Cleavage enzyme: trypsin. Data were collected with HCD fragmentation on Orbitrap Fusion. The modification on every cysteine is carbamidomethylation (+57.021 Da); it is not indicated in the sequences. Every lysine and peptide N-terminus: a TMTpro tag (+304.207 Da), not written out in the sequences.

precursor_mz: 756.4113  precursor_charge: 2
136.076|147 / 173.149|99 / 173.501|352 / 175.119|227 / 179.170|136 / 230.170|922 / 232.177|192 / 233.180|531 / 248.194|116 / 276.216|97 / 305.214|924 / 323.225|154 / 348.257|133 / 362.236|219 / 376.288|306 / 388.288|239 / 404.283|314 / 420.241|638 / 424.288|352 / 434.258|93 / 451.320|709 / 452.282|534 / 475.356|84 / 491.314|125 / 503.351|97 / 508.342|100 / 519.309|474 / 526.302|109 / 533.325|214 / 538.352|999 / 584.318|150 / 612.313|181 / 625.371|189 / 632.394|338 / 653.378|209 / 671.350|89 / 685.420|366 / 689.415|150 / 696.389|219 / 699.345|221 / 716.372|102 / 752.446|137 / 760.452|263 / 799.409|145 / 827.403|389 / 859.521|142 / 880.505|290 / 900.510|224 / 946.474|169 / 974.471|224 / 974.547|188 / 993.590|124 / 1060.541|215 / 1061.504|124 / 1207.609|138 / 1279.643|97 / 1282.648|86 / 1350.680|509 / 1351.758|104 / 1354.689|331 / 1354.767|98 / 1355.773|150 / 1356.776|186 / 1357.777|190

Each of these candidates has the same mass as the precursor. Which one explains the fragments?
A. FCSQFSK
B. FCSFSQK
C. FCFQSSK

A, namely FCSQFSK. Matching the b and y ions to the spectrum gives 11 for A, 7 for B and 8 for C.

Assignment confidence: very high
Interpreted peaks:
m/z 305.214: intact tag
m/z 424.288: a1
m/z 451.320: y1
m/z 452.282: b1
m/z 538.352: y2
m/z 584.318: a2
m/z 612.313: b2
m/z 671.350: a3
m/z 685.420: y3
m/z 699.345: b3
m/z 799.409: a4
m/z 827.403: b4
m/z 900.510: y5
m/z 946.474: a5
m/z 974.471: b5
m/z 1060.541: y6
m/z 1061.504: b6